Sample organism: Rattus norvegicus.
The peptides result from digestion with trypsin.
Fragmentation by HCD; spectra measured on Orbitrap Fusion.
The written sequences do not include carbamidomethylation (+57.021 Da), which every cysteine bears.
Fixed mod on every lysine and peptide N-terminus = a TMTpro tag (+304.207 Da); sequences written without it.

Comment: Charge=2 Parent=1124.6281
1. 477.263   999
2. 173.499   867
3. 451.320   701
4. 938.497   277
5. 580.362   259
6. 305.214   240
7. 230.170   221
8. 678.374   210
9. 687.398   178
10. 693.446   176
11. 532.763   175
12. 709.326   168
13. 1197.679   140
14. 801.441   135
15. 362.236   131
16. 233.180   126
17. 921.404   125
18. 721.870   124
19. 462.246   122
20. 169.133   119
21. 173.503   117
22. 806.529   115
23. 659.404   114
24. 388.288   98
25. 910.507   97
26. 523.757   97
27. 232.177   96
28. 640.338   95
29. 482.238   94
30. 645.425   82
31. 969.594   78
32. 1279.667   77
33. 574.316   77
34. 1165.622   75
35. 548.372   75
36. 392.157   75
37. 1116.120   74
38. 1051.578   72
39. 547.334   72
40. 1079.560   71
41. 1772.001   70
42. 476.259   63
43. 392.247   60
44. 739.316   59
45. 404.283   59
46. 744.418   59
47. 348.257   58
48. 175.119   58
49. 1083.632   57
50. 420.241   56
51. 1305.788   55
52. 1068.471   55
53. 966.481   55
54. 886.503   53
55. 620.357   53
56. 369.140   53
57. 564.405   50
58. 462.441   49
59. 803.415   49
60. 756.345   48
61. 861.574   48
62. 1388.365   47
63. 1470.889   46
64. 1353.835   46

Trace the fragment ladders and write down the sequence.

The precursor ion (m/z 1124.6281, charge 2+) has a neutral mass of 2247.242 Da.

The y-ion series, read from the C-terminus, with a start of 19.018 (water plus a proton):
y1 451.320: +432.302 = K(+304.21)
y2 580.362: +129.042 = E
y3 693.446: +113.084 = L/I
y4 806.529: +113.083 = L/I
y5 969.594: +163.065 = Y
y6 1083.632: +114.038 = N
y7 1197.679: +114.047 = N
y? 1772.001: +574.322 = a gap, left open
Whole peptide (MH+) minus the last y ion: 476.25 = possibly D + G, after taking off the terminal +304.21 (order not shown)

Starting from a proton (1.007), the b series reads from the N-terminus:
b1 362.236: +361.229 = G with the terminal +304.21
b2 477.263: +115.027 = D
b3 574.316: +97.053 = P
b4 687.398: +113.082 = L/I
b5 744.418: +57.020 = G
b6 801.441: +57.023 = G
b7 938.497: +137.056 = H
b8 1051.578: +113.081 = L/I
b9 1165.622: +114.044 = N
b10 1279.667: +114.045 = N

Peptide match GDPIGGHINNYLLEK; calc. mass 2247.251 Da. The steps do not tell L from I, so the letters chosen there are not shown by the ladders.

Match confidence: almost certain
Fragment assignments: 305.214 is intact tag | 362.236 is b1 | 392.157 is int. NNY | 451.320 is y1 | 462.246 is int. PIGGH | 477.263 is b2 | 574.316 is b3 | 580.362 is y2 | 640.338 is b10²⁺ | 659.404 is a4 | 687.398 is b4 | 693.446 is y3 | 721.870 is b11²⁺ | 744.418 is b5 | 801.441 is b6 | 806.529 is y4 | 886.503 is y13²⁺ | 910.507 is a7 | 938.497 is b7 | 969.594 is y5 | 1051.578 is b8 | 1083.632 is y6 | 1116.120 is p-NH3²⁺ | 1165.622 is b9 | 1197.679 is y7 | 1279.667 is b10 | 1772.001 is y13